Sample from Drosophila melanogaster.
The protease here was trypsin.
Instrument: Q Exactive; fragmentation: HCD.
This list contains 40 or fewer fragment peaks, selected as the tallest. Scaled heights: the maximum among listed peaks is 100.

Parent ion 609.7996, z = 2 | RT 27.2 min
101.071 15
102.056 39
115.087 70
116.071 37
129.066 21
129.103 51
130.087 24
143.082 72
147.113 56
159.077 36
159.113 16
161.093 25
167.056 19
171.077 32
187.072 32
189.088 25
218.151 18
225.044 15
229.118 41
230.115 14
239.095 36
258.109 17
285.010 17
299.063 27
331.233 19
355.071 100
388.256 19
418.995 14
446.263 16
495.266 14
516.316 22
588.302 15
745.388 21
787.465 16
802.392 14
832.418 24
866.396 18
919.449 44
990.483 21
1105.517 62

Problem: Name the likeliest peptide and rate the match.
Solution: IN(+0.98)ASSNDQGALK (0.99)

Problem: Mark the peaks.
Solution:
- 101.071: Imm-Q
- 129.103: y1-H2O
- 130.087: y1-NH3
- 147.113: y1
- 229.118: b2
- 331.233: y3
- 388.256: y4
- 516.316: y5
- 745.388: y7
- 832.418: y8
- 919.449: y9
- 990.483: y10
- 1105.517: y11

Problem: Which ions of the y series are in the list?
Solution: y1, y3, y4, y5, y7, y8, y9, y10 and y11.

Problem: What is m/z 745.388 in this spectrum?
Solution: m/z 745.388 represents y7, namely the last 7 residues (NDQGALK), charge 1+.

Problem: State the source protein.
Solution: U3 small nucleolar ribonucleoprotein protein MPP10 (Dmel\CG13097, Q9VLK1), residues 615 to 626.

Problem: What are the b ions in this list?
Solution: b2.